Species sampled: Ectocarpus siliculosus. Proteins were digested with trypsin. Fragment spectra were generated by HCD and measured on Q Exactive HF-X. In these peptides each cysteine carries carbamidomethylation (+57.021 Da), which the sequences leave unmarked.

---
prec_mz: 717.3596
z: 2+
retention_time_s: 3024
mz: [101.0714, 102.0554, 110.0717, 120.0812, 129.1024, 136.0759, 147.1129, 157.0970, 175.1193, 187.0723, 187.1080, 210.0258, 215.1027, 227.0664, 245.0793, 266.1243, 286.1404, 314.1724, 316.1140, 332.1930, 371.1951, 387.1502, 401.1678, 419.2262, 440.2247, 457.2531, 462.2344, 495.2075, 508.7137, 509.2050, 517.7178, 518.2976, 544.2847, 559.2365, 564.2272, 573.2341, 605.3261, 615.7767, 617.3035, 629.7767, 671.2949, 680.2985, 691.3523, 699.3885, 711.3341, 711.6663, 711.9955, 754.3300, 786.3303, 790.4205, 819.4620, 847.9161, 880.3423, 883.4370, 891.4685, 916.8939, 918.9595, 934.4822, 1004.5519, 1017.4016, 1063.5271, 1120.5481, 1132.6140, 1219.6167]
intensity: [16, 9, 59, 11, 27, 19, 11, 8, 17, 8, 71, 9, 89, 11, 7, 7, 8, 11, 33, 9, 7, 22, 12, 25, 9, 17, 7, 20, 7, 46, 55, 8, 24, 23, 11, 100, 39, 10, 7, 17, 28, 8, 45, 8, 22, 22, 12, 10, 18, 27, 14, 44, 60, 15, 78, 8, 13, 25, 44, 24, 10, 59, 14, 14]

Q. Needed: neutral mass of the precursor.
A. By the relation M = (m/z − 1.00728) × 2, M is 1432.705 Da.

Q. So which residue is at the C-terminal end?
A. Residue: lysine (K).

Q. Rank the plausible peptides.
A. DVVGEDTISVSGGAK
Chance of being right: 99%
Alternative assignments: n/a

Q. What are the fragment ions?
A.
y1 147.1129
y4 332.1930
y5 419.2262
y6 518.2976
y7 605.3261
y9 819.4620
y10 934.4822
y11 1063.5271
y12 1120.5481
y13 1219.6167
b2 215.1027
b3 314.1724
b4 371.1951
y1-H2O 129.1024
a2 187.1080
int VGE 286.1404
int VGED 401.1678
imm(E) 102.0554

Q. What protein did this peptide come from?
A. Manganese stabilising protein (PsbO, D8LG03), residues 102 to 116.